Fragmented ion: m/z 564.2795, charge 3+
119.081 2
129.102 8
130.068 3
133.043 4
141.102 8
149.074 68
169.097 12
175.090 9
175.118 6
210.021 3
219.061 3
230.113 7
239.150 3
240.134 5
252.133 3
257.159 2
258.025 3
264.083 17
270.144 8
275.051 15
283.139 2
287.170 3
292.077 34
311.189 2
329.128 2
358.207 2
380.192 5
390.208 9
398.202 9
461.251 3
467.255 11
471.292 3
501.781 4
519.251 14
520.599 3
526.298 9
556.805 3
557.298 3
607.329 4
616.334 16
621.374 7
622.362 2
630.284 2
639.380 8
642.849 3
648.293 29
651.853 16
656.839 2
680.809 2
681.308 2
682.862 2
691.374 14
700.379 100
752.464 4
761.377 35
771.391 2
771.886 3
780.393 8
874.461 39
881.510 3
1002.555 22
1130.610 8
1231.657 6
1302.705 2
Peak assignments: y1 at 175.118 | y3 at 390.208 | y4 at 519.251 | y5 at 648.293 | y6 at 761.377 | y7 at 874.461 | y8 at 1002.555 | y8^2 at 501.781 | y9 at 1130.610 | y10 at 1231.657 | y10^2 at 616.334 | y11 at 1302.705 | y11^2 at 651.853 | y12^2 at 700.379 | y12^3 at 467.255 | y13^2 at 780.393 | y13^3 at 520.599 | b2 at 292.077 | y5-18 at 630.284 | y9-18^2 at 556.805 | y9-17^2 at 557.298 | y10-18^2 at 607.329 | y11-18^2 at 642.849 | y12-18^2 at 691.374 | y13-18^2 at 771.391 | y13-17^2 at 771.886 | a2 at 264.083 | int(PA-28) at 141.102 | int(PA) at 169.097 | int(TQ) at 230.113 | int(PAT-18) at 252.133 | int(QK) at 257.159 | int(PAT) at 270.144 | int(C(cam)PA) at 329.128 | int(TQK) at 358.207 | int(PATQ) at 398.202 | int(TQKL) at 471.292 | int(PATQK) at 526.298 | int(PATQKL) at 639.380 | C(cam) immonium at 133.043
Suggested sequence: MC(cam)PATQKLIEESQR
ID confidence: 99%
Mods: carbamidomethylation on C2 | Formula: C69H119N21O24S2 | Theoretical neutral mass: 1689.8178 Da | Precursor mass error: -0.7 ppm | Intensity explained: 76% | Protein match: Pinin (Pnn, O35691) | Precursor neutral mass: 1689.817 Da

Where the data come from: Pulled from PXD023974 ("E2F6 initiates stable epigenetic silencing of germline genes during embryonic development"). The sample was sourced from Mus musculus. Measurements were performed with Q Exactive Plus as the instrument.